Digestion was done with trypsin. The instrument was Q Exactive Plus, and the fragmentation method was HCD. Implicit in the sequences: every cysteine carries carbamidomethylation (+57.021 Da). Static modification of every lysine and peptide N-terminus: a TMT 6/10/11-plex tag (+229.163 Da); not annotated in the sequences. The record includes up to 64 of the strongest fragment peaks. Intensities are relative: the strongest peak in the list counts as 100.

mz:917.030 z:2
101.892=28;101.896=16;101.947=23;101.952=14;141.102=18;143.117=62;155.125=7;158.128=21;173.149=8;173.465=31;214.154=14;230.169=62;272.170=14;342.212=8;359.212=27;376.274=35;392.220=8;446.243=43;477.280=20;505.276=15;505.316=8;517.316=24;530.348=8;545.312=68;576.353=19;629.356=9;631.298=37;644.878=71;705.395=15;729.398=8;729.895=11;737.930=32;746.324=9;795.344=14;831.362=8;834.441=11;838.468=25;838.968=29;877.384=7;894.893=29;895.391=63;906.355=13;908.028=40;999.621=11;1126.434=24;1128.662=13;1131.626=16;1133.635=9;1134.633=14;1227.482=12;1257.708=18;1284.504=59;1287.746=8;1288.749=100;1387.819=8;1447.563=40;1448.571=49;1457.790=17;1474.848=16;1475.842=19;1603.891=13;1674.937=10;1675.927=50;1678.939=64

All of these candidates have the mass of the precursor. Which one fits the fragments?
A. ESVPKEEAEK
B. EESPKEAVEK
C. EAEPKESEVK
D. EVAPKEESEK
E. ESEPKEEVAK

A; ESVPKEEAEK.

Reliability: firm, 99%
Peak identities: 230.17 [whole tag], 359.21 [b1], 376.27 [y1], 446.24 [b2], 505.32 [y2], 517.32 [a3], 545.31 [b3], 576.35 [y3], 629.36 [b7^2+], 644.88 [y7^2+], 705.40 [y4], 729.40 [b9^2+], 729.90 [b9^2+ isotope], 737.93 [y9^2+], 834.44 [y5], 908.03 [parent-H2O^2+], 999.62 [b5], 1128.66 [b6], 1257.71 [b7], 1288.75 [y7], 1387.82 [y8], 1457.79 [b9], 1474.85 [y9], 1475.84 [y9 isotope]